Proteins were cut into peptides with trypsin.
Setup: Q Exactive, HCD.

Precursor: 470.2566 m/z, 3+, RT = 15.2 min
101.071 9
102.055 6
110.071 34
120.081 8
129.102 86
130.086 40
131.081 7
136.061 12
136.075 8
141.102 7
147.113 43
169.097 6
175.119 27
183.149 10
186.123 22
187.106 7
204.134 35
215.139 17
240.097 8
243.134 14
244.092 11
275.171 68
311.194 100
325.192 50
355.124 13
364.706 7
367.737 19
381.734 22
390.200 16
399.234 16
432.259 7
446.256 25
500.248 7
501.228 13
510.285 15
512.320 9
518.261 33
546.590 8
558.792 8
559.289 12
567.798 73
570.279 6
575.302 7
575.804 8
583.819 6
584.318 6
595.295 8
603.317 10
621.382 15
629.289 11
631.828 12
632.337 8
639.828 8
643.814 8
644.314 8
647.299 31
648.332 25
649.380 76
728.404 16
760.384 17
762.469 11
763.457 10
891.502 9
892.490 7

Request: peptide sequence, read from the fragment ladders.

The precursor is at m/z 470.2566, its charge is 3+, and its neutral mass is 1407.748 Da.

Stepping through the y ions from the C-terminus, beginning from water plus a proton (19.018):
y1 147.113: +128.095 = K
y2 204.134: +57.021 = G
y3 275.171: +71.037 = A
y4 390.200: +115.029 = D
y5 518.261: +128.061 = Q
y6 647.299: +129.038 = E
y7 760.384: +113.085 = L/I
Difference between MH+ and the last y ion: 648.37 = a stretch that the mass alone does not identify

Stepping through the b ions from the N-terminus, beginning from a proton (1.007):
b2 243.134: +242.127 = tentatively E + L/I, or K + N, order unknown
b3 399.234: +156.100 = R
b4 512.320: +113.086 = L/I
b5 649.380: +137.060 = H
b6 762.469: +113.089 = L/I
b7 891.502: +129.033 = E

Sequence with mass gaps: [242.127 Da]RLHLEQDAGK. Leu and Ile weigh the same, so both are written L.

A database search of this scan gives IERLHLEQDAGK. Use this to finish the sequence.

IE weighs 242.127, for the gap of 242.127.
Whole peptide: calculated 1407.747 Da, measured 1407.748.

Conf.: 99%
Fragment annotation: 147.113 y1, 204.134 y2, 275.171 y3, 390.200 y4, 518.261 y5, 647.299 y6, 760.384 y7, 583.819 y10 2+, 648.332 y11 2+, 243.134 b2, 399.234 b3, 512.320 b4, 649.380 b5, 325.192 b5 2+, 762.469 b6, 381.734 b6 2+, 891.502 b7, 446.256 b7 2+, 510.285 b8 2+, 567.798 b9 2+, 603.317 b10 2+, 631.828 b11 2+, 129.102 y1-H2O, 130.086 y1-NH3, 186.123 y2-H2O, 187.106 y2-NH3, 500.248 y5-H2O, 501.228 y5-NH3, 629.289 y6-H2O, 575.302 y10-NH3 2+, 639.828 y11-NH3 2+, 558.792 b9-H2O 2+, 559.289 b9-NH3 2+, 215.139 a2, 621.382 a5, 244.092 internal QD, 101.071 Q immonium, 102.055 E immonium, 110.071 H immonium, 575.804 y10-NH3 2+ isotope, 584.318 y10 2+ isotope